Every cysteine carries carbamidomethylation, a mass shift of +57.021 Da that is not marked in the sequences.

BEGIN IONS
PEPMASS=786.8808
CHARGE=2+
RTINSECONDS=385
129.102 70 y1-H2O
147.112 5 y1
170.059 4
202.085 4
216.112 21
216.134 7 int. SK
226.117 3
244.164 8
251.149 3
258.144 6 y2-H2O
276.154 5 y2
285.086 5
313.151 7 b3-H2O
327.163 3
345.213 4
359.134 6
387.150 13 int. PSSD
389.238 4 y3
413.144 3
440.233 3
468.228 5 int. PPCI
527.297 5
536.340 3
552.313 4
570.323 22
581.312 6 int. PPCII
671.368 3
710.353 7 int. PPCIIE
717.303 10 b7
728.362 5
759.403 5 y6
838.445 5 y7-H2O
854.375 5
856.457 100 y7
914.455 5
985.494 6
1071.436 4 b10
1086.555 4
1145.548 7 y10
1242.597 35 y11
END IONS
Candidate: DSKPSSDPPCIIEK
Probability correct: 99%
Modified residues: only the fixed ones; Chemical formula: C66H109N17O25S; Calculated mass: 1571.7501 Da; Bond coverage: 8 of 13

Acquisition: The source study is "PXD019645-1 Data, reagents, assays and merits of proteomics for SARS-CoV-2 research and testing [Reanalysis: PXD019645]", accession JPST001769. Digestion enzyme: trypsin. MS instrument: Orbitrap Fusion Lumos.